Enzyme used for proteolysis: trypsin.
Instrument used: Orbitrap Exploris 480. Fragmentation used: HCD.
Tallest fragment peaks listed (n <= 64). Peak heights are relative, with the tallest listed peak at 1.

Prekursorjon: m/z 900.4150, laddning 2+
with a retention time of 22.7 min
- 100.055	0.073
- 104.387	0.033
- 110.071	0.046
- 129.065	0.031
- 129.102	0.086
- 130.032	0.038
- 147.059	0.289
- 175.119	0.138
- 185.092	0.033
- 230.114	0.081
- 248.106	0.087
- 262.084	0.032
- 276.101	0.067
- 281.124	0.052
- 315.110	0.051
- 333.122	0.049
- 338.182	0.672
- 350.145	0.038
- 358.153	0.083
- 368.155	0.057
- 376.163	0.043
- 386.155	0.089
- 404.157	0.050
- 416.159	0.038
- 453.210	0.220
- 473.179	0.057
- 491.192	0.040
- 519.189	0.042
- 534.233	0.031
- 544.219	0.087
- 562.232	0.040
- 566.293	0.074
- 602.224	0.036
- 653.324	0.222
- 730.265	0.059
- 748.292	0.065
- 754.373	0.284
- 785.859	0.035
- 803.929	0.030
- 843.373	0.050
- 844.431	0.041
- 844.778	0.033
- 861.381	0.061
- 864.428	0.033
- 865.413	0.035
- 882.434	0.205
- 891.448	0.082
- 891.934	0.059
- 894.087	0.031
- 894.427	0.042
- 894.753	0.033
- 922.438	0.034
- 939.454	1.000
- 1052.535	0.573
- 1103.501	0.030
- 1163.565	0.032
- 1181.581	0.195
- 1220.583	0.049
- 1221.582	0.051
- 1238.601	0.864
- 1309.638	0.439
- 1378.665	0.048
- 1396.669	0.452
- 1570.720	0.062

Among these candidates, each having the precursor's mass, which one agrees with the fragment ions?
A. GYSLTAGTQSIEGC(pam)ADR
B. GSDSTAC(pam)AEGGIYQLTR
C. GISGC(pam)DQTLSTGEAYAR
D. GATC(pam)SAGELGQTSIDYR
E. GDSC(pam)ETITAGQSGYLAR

D (GATC(pam)SAGELGQTSIDYR). Count of matched b and y ions: 1 for A, 1 for B, 1 for C, 22 for D and 1 for E.

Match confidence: probable
Fragment annotation:
| m/z | ion |
|---|---|
| 129.065 | b2 |
| 175.119 | y1 |
| 230.114 | b3 |
| 248.106 | int(TC(pam)-CO) |
| 262.084 | int(C(pam)S) |
| 276.101 | int(TC(pam)) |
| 315.110 | int(C(pam)SA-H2O) |
| 333.122 | int(C(pam)SA) |
| 338.182 | y2 |
| 376.163 | a4 |
| 404.157 | b4 |
| 453.210 | y3 |
| 473.179 | b5-H2O |
| 491.192 | b5 |
| 534.233 | a6 |
| 544.219 | b6-H2O |
| 562.232 | b6 |
| 566.293 | y4 |
| 653.324 | y5 |
| 748.292 | b8 |
| 754.373 | y6 |
| 785.859 | y14^2+ |
| 843.373 | b9-H2O |
| 861.381 | b9 |
| 864.428 | y7-H2O |
| 865.413 | y7-NH3 |
| 882.434 | y7 |
| 939.454 | y8 |
| 1052.535 | y9 |
| 1163.565 | y10-H2O |
| 1181.581 | y10 |
| 1220.583 | y11-H2O |
| 1221.582 | y11-NH3 |
| 1238.601 | y11 |
| 1309.638 | y12 |
| 1378.665 | y13-H2O |
| 1396.669 | y13 |
| 1570.720 | y14 |